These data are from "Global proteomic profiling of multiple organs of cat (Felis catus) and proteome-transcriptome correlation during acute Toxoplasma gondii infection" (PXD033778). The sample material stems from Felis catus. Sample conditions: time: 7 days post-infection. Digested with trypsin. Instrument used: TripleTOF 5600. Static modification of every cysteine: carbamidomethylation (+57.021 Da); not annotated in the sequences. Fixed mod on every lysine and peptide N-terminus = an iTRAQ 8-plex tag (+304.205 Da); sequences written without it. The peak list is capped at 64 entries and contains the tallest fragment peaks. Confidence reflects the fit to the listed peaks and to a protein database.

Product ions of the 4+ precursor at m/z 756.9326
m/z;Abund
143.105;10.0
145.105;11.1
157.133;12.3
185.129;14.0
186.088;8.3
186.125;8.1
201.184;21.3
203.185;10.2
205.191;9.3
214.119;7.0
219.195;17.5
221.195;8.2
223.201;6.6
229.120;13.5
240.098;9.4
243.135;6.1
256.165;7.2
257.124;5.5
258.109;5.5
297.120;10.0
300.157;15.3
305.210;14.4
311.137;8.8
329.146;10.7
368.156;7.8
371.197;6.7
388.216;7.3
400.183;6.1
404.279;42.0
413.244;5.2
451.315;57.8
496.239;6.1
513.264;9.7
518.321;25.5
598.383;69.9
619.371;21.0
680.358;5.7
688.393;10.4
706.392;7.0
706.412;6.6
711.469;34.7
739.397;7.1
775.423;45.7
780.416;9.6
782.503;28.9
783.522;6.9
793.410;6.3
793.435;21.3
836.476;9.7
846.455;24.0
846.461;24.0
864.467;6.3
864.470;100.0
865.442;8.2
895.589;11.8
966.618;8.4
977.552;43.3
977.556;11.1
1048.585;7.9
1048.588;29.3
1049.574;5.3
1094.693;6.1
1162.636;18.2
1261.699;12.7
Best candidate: VNTSSALANVDLALEQGAALALFK - 99%
Elemental formula: C121[13C]14H226N34[15N]2O41; Calculated monoisotopic mass: 3023.7117 Da; Intensity explained: 72%; Backbone bonds with an ion: 17 of 23; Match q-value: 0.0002; Neutral mass: 3023.701 Da
Interpreted peaks:
157.133: internal AL-CO
185.129: internal AL
186.088: internal AN
186.125: internal NV-CO
214.119: internal NV
229.120: internal DL
240.098: internal EQ-H2O
243.135: internal LE
256.165: internal ALA
257.124: internal QGA
258.109: internal EQ
300.157: internal DLA
305.210: tag ion
329.146: internal NVD
400.183: internal ANVD
404.279: b1
451.315: y1
518.321: b2
598.383: y2
619.371: b3
688.393: b4-H2O
706.412: b4
711.469: y3
775.423: b5-H2O
782.503: y4
793.435: b5
836.476: a6
846.461: b6-H2O
864.470: b6
895.589: y5
966.618: y6
977.556: b7
1048.588: b8
1094.693: y8
1162.636: b9
1261.699: b10